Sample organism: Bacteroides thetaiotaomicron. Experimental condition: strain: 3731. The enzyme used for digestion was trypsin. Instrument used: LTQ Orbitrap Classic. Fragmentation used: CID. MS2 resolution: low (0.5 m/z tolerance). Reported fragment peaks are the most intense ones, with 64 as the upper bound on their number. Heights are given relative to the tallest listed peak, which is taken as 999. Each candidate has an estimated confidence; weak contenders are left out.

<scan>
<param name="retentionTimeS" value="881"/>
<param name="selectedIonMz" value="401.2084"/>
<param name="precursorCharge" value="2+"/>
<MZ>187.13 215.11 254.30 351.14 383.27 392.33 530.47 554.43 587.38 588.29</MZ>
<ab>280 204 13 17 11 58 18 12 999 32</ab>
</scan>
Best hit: TLGERPE - 0.98
Monoisotopic mass: 800.4028 Da | Precursor error: -0.7 ppm | Bond coverage: 1 of 6 | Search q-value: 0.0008 | Measured neutral mass: 800.402 Da | Residues whose order the peaks leave open: T1-L2, G3-E7
Assignments: {"y5+": 587.38, "b2+": 215.11, "a2+": 187.13, "precursor-H2O++": 392.33, "y5+ isotope": 588.29}